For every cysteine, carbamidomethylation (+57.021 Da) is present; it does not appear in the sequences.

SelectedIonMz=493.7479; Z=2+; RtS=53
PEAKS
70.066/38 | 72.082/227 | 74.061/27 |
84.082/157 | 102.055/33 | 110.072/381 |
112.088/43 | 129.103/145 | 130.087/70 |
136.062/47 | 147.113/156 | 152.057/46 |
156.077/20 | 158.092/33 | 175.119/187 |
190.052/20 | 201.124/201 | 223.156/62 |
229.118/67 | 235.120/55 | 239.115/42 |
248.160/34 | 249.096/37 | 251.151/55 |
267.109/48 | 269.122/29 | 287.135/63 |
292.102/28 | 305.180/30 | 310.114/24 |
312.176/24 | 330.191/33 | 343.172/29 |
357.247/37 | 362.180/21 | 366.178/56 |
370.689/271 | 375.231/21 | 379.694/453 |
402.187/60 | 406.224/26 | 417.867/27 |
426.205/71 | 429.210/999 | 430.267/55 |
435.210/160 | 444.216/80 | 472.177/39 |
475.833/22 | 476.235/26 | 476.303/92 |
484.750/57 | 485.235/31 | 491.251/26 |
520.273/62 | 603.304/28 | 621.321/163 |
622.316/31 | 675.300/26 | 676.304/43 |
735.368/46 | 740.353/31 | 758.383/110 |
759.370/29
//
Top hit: VEHTNTGTK, 99%
PTMs: none
Formula: C40H67N13O16
Calculated monoisotopic mass: 985.4829 Da
Mass error: -1.6 ppm
Share of listed intensity explained: 53%
Protein: Glycogen phosphorylase, liver form (PYGL, P06737)
Position in protein: 207-215
Observed mass: 985.481 Da
Stretches of unproven order: N5-T6
Peak identities: 379.694 y7^2 | 110.072 immonium H | 370.689 y7-H2O^2 | 72.082 immonium V | 201.124 a2 | 621.321 y6 | 435.210 y8-H2O^2 | 84.082 immonium K-NH3 | 147.113 y1 | 129.103 y1-H2O | 758.383 y7 | 444.216 y8^2 | 130.087 y1-NH3 | 229.118 b2 | 520.273 y5 | 366.178 b3 | 267.109 int. EH | 239.115 int. HT | 248.160 y2 | 102.055 immonium E | 485.235 precursor-NH3^2 | 305.180 y3 | 74.061 immonium T

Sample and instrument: The sample was sourced from Homo sapiens. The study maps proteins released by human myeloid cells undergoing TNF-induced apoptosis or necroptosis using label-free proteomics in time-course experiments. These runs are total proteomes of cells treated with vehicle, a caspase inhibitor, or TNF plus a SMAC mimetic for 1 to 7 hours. The sample: time: 1 h; method: label-free. Protease used: trypsin. Fragmentation = HCD.